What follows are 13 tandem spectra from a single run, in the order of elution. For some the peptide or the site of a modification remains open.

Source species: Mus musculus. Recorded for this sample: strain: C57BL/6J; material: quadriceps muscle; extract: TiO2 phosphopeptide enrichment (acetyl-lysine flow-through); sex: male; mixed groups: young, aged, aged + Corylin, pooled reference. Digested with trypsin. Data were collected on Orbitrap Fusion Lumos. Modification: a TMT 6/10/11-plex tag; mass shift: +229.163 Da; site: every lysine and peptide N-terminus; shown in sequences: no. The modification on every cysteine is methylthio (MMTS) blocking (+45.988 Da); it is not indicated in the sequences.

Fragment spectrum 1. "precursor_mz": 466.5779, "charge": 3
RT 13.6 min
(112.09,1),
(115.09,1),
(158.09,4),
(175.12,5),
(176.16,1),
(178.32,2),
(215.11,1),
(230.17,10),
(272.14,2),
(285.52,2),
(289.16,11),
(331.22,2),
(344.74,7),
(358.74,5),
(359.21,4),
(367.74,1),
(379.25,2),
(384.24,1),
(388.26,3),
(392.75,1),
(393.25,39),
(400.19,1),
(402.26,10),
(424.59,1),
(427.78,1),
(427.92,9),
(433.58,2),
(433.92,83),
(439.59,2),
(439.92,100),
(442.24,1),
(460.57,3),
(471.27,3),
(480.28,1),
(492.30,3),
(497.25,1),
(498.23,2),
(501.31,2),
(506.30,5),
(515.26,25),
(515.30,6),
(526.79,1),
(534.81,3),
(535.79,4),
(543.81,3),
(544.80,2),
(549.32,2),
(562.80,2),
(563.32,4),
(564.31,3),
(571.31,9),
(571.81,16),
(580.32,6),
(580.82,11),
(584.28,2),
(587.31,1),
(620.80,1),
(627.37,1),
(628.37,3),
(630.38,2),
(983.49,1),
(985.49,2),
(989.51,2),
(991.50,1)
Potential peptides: {"EKS[Phospho]PEGGR": 0.99}
Backbone bonds with an ion: 5 of 7 | Observed mass: 1396.712 Da
Assignments:
ion	m/z
y1	175.12
y3	289.16
y5	515.26
b1	359.21
b2++	358.74
b3++	442.24
y1-NH3	158.09
y2-NH3	215.11
y3-NH3	272.14
y4-H2O	400.19
y5-H2O	497.25
y5-NH3	498.23
y6-H3PO4	584.28
y7-H3PO4++	471.27
b3-H3PO4++	393.25
b5-H3PO4++	506.30
b6-H3PO4++	534.81
b7-H3PO4++	563.32
a1	331.22
prec-H3PO4+++	433.92
prec-H2O+++	460.57
immonium R-NH3	112.09
whole tag	230.17

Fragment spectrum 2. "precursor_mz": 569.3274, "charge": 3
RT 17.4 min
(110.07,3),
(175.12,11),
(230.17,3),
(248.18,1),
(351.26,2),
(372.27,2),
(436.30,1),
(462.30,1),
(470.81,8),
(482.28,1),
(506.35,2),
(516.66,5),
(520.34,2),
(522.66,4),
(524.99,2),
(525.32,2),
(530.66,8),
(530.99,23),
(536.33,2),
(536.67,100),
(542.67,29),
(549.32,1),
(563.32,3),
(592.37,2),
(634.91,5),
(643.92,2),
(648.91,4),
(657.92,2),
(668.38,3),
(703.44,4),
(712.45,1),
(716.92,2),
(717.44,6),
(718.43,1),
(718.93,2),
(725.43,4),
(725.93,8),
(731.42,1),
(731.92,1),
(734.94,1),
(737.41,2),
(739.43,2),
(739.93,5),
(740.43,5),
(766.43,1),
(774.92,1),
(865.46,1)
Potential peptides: {"KRQS[Phospho]VSGLHR": 0.99}
Backbone bonds with an ion: 5 of 9 | Observed mass: 1704.960 Da
Assignments:
ion	m/z
y1	175.12
y4	482.28
y6	668.38
b2++	372.27
b3++	436.30
b9++	766.43
y7-H3PO4	737.41
y8-H3PO4	865.46
b4-H3PO4++	470.81
b5-H3PO4++	520.34
b7-H3PO4++	592.37
b8-H3PO4++	648.91
b9-H3PO4++	717.44
prec-H3PO4+++	536.67
prec-H2O+++	563.32
immonium H	110.07
whole tag	230.17

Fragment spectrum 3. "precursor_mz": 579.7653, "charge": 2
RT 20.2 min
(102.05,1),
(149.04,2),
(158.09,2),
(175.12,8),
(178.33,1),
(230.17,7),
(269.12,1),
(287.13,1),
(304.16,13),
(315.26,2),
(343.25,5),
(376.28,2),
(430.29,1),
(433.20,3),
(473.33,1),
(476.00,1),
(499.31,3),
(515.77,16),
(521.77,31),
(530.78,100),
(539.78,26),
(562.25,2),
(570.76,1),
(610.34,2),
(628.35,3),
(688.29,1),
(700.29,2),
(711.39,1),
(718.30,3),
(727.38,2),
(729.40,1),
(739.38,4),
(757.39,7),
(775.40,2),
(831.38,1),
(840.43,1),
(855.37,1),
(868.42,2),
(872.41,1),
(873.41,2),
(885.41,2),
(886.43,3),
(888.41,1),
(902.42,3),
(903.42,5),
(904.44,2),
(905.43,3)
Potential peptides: {"ISS[Phospho]EEER": 0.98}
Backbone bonds with an ion: 6 of 6 | Observed mass: 1157.516 Da
Assignments:
ion	m/z
y1	175.12
y2	304.16
y3	433.20
y4	562.25
b1	343.25
b2	430.29
b5	855.37
y1-NH3	158.09
y2-NH3	287.13
y6-H3PO4	718.30
b3-H3PO4	499.31
b4-H3PO4	628.35
b5-H3PO4	757.39
b6-H3PO4	886.43
a1	315.26
prec-H3PO4++	530.78
prec-H2O++	570.76
immonium E	102.05
whole tag	230.17

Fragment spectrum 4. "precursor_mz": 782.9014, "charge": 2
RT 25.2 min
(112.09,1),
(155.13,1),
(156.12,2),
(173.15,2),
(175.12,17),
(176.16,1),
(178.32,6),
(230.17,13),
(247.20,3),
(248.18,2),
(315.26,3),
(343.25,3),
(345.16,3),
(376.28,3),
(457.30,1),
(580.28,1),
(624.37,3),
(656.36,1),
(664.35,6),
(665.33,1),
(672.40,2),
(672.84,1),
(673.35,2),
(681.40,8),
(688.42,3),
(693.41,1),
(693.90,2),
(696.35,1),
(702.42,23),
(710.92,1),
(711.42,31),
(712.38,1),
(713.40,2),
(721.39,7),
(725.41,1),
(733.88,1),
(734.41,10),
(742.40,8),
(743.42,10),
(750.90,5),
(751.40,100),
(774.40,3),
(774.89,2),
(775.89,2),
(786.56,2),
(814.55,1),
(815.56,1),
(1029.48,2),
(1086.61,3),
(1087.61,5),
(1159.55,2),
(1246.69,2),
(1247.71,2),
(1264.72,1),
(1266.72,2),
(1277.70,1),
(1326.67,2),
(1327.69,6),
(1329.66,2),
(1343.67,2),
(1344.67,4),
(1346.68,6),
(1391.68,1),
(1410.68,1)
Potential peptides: {"INKM[Oxidation]Y[Phospho]ADR": 0.90}
Backbone bonds with an ion: 4 of 7 | Observed mass: 1563.788 Da
Assignments:
ion	m/z
y1	175.12
b1	343.25
b2	457.30
b3	814.55
a1	315.26
a3	786.56
prec-CH4SO++	750.90
prec-NH3++	774.40
immonium R-NH3	112.09
whole tag	230.17

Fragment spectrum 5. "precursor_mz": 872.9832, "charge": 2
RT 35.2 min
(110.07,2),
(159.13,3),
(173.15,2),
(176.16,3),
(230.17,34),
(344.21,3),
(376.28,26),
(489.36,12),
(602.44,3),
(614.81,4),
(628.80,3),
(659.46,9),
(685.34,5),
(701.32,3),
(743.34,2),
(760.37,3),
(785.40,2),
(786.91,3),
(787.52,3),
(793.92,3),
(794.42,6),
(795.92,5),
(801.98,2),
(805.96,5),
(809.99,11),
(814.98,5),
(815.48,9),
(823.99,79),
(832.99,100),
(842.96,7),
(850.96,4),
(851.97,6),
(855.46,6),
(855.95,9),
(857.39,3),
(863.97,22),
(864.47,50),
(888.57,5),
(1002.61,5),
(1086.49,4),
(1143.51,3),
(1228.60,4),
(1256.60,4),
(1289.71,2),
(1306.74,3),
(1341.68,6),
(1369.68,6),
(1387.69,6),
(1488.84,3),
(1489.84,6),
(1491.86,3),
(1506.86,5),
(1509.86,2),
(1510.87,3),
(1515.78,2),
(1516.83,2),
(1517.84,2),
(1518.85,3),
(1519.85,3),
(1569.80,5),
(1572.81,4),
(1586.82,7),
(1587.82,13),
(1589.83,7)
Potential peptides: {"NY[Phospho]RNTQGILK": 0.99}
Backbone bonds with an ion: 8 of 9 | Observed mass: 1743.952 Da
Assignments:
ion	m/z
y1	376.28
y2	489.36
y3	602.44
y4	659.46
y5	787.52
y6	888.57
y7	1002.61
b1	344.21
b3	743.34
b4	857.39
b6	1086.49
b7	1143.51
b8	1256.60
b8++	628.80
b9	1369.68
b9++	685.34
a8	1228.60
a9	1341.68
prec-H3PO4++	823.99
prec-H2O++	863.97
prec-NH3++	864.47
whole tag	230.17

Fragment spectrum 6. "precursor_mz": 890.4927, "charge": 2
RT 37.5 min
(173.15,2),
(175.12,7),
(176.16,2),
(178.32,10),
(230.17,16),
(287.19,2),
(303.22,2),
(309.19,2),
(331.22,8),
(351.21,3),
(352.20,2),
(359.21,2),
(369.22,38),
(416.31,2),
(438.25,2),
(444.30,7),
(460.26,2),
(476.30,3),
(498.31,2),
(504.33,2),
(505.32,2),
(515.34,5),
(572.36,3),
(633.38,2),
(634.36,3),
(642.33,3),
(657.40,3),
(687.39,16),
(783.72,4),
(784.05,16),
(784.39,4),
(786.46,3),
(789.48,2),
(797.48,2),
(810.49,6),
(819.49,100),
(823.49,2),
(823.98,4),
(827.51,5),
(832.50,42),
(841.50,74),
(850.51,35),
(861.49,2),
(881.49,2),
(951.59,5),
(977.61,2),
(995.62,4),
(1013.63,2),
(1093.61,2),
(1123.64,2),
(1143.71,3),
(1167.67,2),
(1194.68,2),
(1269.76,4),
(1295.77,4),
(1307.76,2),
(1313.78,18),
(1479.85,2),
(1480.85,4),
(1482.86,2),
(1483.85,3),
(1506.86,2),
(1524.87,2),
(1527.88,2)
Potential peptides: {"TLAGDVKTS[Phospho]PPR": 0.98}
Backbone bonds with an ion: 9 of 11 | Observed mass: 1778.971 Da
Assignments:
ion	m/z
y1	175.12
y3	369.22
b1	331.22
b2	444.30
b3	515.34
b4	572.36
b5	687.39
b6	786.46
b7	1143.71
y3-H2O	351.21
y3-NH3	352.20
y4-H3PO4	438.25
y7-H3PO4	995.62
y7-H3PO4++	498.31
y9-H3PO4	1167.67
b9-H3PO4	1313.78
b9-H3PO4++	657.40
a1	303.22
a2	416.31
prec-H3PO4++	841.50
prec-H2O++	881.49
whole tag	230.17

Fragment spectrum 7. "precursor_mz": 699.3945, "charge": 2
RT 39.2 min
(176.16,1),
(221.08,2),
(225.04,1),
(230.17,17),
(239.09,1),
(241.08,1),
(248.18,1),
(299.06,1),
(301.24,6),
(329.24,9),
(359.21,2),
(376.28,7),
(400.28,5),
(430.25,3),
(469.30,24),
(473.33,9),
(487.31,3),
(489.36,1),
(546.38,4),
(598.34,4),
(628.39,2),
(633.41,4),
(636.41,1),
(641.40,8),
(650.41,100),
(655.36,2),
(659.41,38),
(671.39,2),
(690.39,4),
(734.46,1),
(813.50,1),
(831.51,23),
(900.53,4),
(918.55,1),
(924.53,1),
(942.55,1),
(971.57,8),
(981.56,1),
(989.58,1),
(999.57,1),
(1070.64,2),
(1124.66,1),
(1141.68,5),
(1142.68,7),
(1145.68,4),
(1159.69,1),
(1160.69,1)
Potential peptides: {"VAS[Phospho]PTSGLK": 0.99}
Backbone bonds with an ion: 8 of 8 | Observed mass: 1396.774 Da
Assignments:
ion	m/z
y1	376.28
y2	489.36
y3	546.38
y4	633.41
y5	734.46
y6	831.51
b1	329.24
b2	400.28
y6-H2O	813.50
y7-H3PO4	900.53
y8-H3PO4	971.57
b3-H3PO4	469.30
b8-H3PO4	924.53
a1	301.24
prec-H3PO4++	650.41
prec-H2O++	690.39
whole tag	230.17

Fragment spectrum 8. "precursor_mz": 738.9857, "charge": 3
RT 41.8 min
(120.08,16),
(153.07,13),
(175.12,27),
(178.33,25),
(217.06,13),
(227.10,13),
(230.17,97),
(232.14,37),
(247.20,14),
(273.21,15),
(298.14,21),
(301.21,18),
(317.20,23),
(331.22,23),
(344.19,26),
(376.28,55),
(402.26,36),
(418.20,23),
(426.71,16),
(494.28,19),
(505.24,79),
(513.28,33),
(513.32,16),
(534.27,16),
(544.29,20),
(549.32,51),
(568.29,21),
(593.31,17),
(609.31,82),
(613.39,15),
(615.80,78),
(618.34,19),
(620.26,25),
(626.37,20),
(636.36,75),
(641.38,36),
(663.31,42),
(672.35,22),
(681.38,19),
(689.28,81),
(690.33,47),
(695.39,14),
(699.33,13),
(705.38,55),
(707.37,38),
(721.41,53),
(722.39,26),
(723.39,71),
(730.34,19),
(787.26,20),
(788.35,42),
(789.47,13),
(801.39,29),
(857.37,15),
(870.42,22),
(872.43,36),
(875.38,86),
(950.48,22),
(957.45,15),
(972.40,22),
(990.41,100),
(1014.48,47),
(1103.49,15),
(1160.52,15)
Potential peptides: {"ATFSSM[Oxidation]SGLDSVS[Phospho]DSGEGR": 0.99}
Backbone bonds with an ion: 14 of 18 | Observed mass: 2213.935 Da
Assignments:
ion	m/z
y1	175.12
y2	232.14
y4	418.20
y5	505.24
y6	620.26
y7	787.26
b1	301.21
b2	402.26
b3	549.32
b4	636.36
b5	723.39
b6	870.42
b7	957.45
b8	1014.48
y7-H3PO4	689.28
y8-H3PO4	788.35
y9-H3PO4	875.38
y10-H3PO4	990.41
y11-H3PO4	1103.49
y12-H3PO4	1160.52
b4-H2O	618.34
b5-H2O	705.38
b8-CH4SO	950.48
a1	273.21
a5	695.39
immonium F	120.08
whole tag	230.17

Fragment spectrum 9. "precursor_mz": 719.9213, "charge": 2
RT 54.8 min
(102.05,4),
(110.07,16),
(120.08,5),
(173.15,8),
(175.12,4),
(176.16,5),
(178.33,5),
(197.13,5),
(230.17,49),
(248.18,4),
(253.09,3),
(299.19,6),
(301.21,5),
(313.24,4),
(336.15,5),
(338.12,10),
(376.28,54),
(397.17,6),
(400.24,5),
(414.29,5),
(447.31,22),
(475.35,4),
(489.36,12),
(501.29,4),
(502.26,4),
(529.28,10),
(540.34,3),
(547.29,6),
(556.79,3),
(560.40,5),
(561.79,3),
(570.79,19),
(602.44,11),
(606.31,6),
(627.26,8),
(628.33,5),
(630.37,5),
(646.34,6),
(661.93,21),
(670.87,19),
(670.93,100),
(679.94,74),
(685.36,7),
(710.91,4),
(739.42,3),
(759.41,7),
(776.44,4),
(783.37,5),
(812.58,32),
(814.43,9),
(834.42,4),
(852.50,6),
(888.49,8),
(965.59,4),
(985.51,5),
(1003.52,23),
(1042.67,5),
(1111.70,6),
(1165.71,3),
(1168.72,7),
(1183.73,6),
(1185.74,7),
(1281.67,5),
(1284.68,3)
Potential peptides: {"S[Phospho]TEPILIK": 0.99}
Backbone bonds with an ion: 5 of 7 | Observed mass: 1437.828 Da
Assignments:
ion	m/z
y1	376.28
y2	489.36
y3	602.44
y5	812.58
y7	1042.67
b1	397.17
b3	627.26
b2-H3PO4	400.24
b3-H3PO4	529.28
b5-H3PO4	739.42
b6-H3PO4	852.50
b7-H3PO4	965.59
prec-H3PO4++	670.93
prec-H2O++	710.91
immonium E	102.05
whole tag	230.17

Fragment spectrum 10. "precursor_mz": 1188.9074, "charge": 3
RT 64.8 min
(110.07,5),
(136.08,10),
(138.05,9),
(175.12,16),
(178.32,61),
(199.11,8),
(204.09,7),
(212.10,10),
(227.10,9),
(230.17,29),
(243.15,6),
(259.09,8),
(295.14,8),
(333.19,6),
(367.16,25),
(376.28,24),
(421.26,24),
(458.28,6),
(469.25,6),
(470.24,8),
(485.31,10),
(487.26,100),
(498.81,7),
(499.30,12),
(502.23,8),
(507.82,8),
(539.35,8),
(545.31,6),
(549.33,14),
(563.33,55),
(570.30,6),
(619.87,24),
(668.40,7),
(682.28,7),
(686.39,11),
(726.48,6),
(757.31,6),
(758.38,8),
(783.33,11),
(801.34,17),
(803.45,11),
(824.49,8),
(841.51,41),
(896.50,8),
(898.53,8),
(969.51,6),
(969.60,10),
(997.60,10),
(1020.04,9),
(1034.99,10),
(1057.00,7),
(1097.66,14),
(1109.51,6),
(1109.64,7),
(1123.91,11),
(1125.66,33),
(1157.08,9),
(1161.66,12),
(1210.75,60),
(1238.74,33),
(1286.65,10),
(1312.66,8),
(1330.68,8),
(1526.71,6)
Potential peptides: {"RVALGDGVQLPPGDYS[Phospho]TTPGGTLFSTT[Phospho]PGGTR": 0.35, "RVALGDGVQLPPGDYST[Phospho]TPGGTLFSTT[Phospho]PGGTR": 0.25, "RVALGDGVQLPPGDYSTT[Phospho]PGGTLFSTT[Phospho]PGGTR": 0.20}
Localization is not certain.
Observed mass: 3563.700 Da
Assignments, assuming the first:
ion	m/z
y1	175.12
y3	333.19
y5	487.26
b5	726.48
b6	841.51
b6++	421.26
b7	898.53
b8	997.60
b8++	499.30
b9	1125.66
b9++	563.33
b10	1238.74
b10++	619.87
b11++	668.40
y5-H2O	469.25
y5-NH3	470.24
y6-H3PO4	570.30
y8-H3PO4	758.38
y14-H3PO4	1330.68
b3-NH3	539.35
b6-NH3	824.49
b17-H3PO4++	969.51
b18-H3PO4++	1020.04
a8	969.60
a9	1097.66
a10	1210.75
internal-TP	199.11
internal-PGG	212.10
internal-PPGD	367.16
immonium Y	136.08
whole tag	230.17

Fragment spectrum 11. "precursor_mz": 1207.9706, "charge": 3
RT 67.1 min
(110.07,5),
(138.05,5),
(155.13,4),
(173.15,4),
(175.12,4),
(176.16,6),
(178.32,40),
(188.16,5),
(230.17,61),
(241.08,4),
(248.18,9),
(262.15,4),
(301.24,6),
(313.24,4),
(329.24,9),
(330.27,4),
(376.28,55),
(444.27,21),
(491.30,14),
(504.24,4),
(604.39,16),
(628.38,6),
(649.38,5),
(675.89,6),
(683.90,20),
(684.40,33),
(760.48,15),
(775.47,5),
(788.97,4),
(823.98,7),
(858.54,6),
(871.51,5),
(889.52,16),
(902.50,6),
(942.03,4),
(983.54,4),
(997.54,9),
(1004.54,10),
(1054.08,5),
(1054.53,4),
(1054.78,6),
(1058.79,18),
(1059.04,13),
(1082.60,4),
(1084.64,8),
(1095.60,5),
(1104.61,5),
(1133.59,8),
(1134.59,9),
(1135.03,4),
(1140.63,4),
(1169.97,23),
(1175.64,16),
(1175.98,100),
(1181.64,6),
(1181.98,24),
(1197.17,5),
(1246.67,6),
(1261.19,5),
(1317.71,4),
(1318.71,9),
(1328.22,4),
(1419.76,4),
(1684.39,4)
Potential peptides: {"VDKGPEGRS[Phospho]PLSAEELTAIEDEGVLDK": 0.99}
Backbone bonds with an ion: 14 of 26 | Observed mass: 3620.890 Da
Assignments:
ion	m/z
y1	376.28
y2	491.30
y3	604.39
y5	760.48
y6	889.52
y7	1004.54
y8	1133.59
y9	1246.67
y10	1317.71
b1	329.24
b2	444.27
b4	858.54
b6	1084.64
b8++	649.38
y6-H2O	871.51
b9-H3PO4++	683.90
b11-H3PO4++	788.97
a1	301.24
whole tag	230.17
y8 M+1	1134.59

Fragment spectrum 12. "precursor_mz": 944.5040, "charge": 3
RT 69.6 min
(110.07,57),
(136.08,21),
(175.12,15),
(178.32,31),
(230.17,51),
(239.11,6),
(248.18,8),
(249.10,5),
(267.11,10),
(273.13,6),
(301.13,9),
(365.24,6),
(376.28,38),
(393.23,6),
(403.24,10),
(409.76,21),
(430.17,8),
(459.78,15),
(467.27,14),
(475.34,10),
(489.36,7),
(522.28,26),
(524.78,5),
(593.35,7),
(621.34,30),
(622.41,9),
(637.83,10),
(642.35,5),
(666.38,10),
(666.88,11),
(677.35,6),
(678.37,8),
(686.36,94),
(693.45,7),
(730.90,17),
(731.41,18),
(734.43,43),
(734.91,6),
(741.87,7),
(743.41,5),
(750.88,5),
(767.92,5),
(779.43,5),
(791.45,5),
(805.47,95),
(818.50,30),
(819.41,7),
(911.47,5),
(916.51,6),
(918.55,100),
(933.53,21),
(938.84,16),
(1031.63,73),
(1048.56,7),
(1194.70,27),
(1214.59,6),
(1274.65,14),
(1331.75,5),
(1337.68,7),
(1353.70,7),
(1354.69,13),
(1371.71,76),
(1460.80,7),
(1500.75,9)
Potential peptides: {"YEVLALLYHEPPEDDKASQR": 0.99}
Backbone bonds with an ion: 15 of 19 | Observed mass: 2830.490 Da
Assignments:
ion	m/z
y1	175.12
y5	818.50
y5++	409.76
y6	933.53
y6++	467.27
y7	1048.56
y7++	524.78
y9	1274.65
y9++	637.83
y10	1371.71
y10++	686.36
y11	1500.75
y11++	750.88
y12++	819.41
b1	393.23
b2	522.28
b3	621.34
b4	734.43
b5	805.47
b6	918.55
b7	1031.63
b8	1194.70
b9	1331.75
b9++	666.38
b10	1460.80
b10++	730.90
b11++	779.43
y6-NH3	916.51
y10-H2O	1353.70
y10-NH3	1354.69
y10-H2O++	677.35
y11-H2O++	741.87
a1	365.24
a3	593.35
prec-NH3+++	938.84
internal-HE-CO	239.11
internal-HE-H2O	249.10
internal-HE	267.11
internal-YH-CO	273.13
internal-YH	301.13
internal-YHE	430.17
immonium H	110.07
immonium Y	136.08
whole tag	230.17
b9++ M+1	666.88
b10++ M+1	731.41

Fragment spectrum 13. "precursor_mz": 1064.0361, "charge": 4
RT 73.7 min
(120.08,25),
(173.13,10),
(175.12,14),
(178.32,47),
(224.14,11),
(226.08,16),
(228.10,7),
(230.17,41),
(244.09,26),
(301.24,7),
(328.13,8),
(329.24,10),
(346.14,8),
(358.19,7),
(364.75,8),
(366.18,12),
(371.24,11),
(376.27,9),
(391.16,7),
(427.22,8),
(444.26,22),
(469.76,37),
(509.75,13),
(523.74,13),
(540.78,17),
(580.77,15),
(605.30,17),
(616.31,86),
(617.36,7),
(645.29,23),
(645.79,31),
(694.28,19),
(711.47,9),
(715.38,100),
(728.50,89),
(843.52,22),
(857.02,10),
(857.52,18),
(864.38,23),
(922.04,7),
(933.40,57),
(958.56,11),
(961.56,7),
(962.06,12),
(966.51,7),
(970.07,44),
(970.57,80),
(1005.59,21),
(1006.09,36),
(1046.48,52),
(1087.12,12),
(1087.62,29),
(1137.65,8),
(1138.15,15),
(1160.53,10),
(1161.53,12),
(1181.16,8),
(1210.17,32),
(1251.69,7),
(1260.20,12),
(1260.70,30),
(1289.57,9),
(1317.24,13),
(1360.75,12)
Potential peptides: {"VDGDVCS[Phospho]LNEFSITGSTYAPEGEVLKNDKPVR": 0.99}
Backbone bonds with an ion: 16 of 31 | Observed mass: 4252.115 Da
Assignments:
ion	m/z
y1	175.12
y3	371.24
y4	728.50
y4++	364.75
y5	843.52
y11++	857.02
y13++	970.07
y14++	1005.59
y15++	1087.12
y16++	1137.65
y17++	1181.16
y19++	1260.20
b1	329.24
b2	444.26
b4	616.31
b5	715.38
b6	864.38
y4-NH3	711.47
y13-NH3++	961.56
y19-NH3++	1251.69
b7-H3PO4	933.40
b8-H3PO4	1046.48
b9-H3PO4	1160.53
b10-H3PO4	1289.57
a1	301.24
internal-NE-H2O	226.08
internal-NE	244.09
internal-NEF	391.16
immonium F	120.08
whole tag	230.17
y11++ M+1	857.52
y13-NH3++ M+1	962.06
y13++ M+1	970.57
y14++ M+1	1006.09
y15++ M+1	1087.62
y16++ M+1	1138.15
b9-H3PO4 M+1	1161.53
y19++ M+1	1260.70